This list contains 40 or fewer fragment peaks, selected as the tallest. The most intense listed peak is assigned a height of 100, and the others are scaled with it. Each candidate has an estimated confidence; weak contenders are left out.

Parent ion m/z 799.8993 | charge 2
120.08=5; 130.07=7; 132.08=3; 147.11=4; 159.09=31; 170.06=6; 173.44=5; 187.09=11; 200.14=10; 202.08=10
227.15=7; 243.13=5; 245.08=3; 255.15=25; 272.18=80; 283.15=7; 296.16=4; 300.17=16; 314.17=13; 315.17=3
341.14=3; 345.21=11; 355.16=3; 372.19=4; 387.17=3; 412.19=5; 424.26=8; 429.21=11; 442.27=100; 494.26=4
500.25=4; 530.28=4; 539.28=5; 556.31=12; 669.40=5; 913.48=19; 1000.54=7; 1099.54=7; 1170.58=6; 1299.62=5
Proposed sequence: WIEAWDELNPPTK
ID confidence: very strong, 99%
Modified residues: none
Elemental formula: C75H107N17O22
Monoisotopic mass: 1597.7777 Da
Mass error: +4.0 ppm
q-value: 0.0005
From protein: UDP-arabinopyranose mutase 1 (RGP1, Q9SRT9)
Residues: 344-356
Protein's organism: Arabidopsis thaliana
Specificity: one end was not made by the enzyme
Fragment annotation:
y4	442.27
a2	272.18
immonium W	159.09
b2	300.17
int(IEA)	314.17
y5	556.31
b3	429.21
y3	345.21
y4-H2O	424.26
y9	1099.54
y10	1170.58
y5-NH3	539.28
y11	1299.62
int(IE)	243.13
y6	669.40
int(PPT)	296.16
b4	500.25
y1	147.11
int(DE)	245.08
int(EAW)	387.17

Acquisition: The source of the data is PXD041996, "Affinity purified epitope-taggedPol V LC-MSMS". organism=Arabidopsis thaliana. Experimental condition: strain: T87 cell line; material: cultured cells; genotype: stably expressing 3xFLAG-10xHis-NRPE1 and GFP; extract: anti-FLAG affinity purified Pol V complex; medium: JPL3 medium. The protease here was trypsin. Spectra from Q Exactive, fragmentation method HCD.